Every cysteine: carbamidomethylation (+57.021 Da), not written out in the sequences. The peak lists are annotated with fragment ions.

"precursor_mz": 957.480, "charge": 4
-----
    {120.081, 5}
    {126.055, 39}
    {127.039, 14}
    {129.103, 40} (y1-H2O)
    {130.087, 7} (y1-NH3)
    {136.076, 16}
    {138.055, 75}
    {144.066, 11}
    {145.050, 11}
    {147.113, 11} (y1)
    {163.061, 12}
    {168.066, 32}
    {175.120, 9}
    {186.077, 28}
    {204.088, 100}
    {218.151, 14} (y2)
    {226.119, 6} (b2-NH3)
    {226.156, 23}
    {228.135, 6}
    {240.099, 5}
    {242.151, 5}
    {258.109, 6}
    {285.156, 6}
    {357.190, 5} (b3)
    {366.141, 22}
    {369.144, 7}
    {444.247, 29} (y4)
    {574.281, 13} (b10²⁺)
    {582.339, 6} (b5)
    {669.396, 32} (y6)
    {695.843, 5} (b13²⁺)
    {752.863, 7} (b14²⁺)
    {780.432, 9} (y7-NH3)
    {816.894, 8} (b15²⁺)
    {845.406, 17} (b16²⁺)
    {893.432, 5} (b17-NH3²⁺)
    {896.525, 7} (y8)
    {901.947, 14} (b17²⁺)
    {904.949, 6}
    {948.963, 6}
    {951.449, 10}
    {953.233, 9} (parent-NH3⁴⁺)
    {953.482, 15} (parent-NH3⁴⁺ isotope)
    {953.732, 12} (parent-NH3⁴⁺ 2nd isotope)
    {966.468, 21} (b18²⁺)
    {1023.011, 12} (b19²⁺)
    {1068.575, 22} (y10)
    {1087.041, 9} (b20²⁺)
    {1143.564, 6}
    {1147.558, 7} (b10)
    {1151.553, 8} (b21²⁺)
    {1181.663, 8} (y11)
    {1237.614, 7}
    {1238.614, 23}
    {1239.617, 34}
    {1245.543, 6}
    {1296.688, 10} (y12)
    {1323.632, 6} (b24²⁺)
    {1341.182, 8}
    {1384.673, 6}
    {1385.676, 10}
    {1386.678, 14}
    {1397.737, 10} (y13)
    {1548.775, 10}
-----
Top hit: KNNPKPEHSN[Deamidated]GSVNQGIELQEQTDLGDVQPKPEAK, probability 95%
Modifications: deamidation on N10
Molecular formula: C161H260N48O60
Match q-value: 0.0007
Protein's organism: Bombyx mori
Measured neutral mass: 3825.891 Da

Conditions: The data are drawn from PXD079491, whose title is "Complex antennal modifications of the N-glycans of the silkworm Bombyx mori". Sample species: Bombyx mori. Experimental condition: extract: HILIC glycopeptide enrichment, trypsin in-solution digest. The digesting enzyme was trypsin. The instrument in this experiment was Q Exactive HF; ions were fragmented by HCD.